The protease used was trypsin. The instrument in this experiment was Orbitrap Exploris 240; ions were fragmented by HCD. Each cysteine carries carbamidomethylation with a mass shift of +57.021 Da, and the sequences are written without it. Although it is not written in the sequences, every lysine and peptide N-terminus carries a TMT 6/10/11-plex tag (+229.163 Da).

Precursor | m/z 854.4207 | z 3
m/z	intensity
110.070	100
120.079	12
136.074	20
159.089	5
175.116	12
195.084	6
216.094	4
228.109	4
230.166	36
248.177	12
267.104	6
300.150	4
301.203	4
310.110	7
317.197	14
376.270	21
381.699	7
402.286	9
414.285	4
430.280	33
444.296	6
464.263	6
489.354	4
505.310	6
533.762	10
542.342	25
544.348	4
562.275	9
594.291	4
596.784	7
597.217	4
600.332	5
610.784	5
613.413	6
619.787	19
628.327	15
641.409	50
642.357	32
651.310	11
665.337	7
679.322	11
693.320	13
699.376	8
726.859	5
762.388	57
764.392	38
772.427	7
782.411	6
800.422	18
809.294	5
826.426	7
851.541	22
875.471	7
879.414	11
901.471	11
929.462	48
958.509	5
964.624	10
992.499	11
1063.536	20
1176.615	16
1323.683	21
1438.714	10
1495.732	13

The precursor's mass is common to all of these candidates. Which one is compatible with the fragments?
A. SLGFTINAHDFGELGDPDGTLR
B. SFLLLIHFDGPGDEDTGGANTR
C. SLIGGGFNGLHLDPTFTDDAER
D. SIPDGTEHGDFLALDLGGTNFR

D. b and y ions matched in the spectrum: 3 for A, 3 for B, 3 for C and 21 for D.

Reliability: confident, 99%
Fragment annotation:
imm(H) 110.070
b7 929.462
y7 764.392
cleaved tag 230.166
b2 430.280
b4 642.357
y12 1323.683
y10 1063.536
b10^2 619.787
b6 800.422
y11 1176.615
b1 317.197
b11^2 693.320
y14 1495.732
imm(F) 120.079
y1 175.116
a7 901.471
y8 879.414
y6 651.310
y9 992.499
b8^2 533.762
y13 1438.714
a2 402.286
b9^2 562.275
b5 699.376
a6 772.427
int(HGD) 310.110
int(EH) 267.104
int(HG) 195.084
b6-H2O 782.411
b10-H2O^2 610.784
y5 594.291
int(TN) 216.094
int(ALD) 300.150